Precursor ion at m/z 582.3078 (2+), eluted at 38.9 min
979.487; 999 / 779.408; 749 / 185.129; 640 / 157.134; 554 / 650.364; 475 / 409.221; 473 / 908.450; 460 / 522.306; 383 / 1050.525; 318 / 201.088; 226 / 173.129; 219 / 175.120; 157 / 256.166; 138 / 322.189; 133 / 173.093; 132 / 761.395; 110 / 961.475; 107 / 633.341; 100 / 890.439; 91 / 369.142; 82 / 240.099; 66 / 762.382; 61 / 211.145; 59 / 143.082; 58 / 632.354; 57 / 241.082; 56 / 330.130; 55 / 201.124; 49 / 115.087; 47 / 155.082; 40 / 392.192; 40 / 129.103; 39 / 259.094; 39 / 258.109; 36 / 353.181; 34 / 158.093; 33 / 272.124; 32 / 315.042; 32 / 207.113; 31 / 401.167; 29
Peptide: LAAEEQLSFR (near certain)
Modified residues: none
Elemental formula: C51H82N14O17
Error: +2.4 ppm
Share of listed intensity explained: 96%
Bonds covered: 9 of 9
Protein: T-cell surface glycoprotein CD1e, membrane-associated (CD1E, P15812)
Precursor neutral mass: 1162.601 Da
Peak annotations: y1 (175.12), y2 (322.19), y3 (409.22), y4 (522.31), y5 (650.36), y6 (779.41), y7 (908.45), y8 (979.49), y9 (1050.53), b2 (185.13), b3 (256.17), y1-NH3 (158.09), y3-NH3 (392.19), y5-H2O (632.35), y5-NH3 (633.34), y6-H2O (761.40), y6-NH3 (762.38), y7-H2O (890.44), y8-H2O (961.48), a2 (157.13), AA-CO internal (115.09), AA internal (143.08), AE-CO internal (173.09), LS-CO internal (173.13), AE internal (201.09), LS internal (201.12), EQ-H2O internal (240.10), EE-H2O internal (241.08), EQ internal (258.11), EE internal (259.09), AAE internal (272.12), AEE internal (330.13), AAEE internal (401.17)

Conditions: Species: Homo sapiens. Dissociation method: HCD.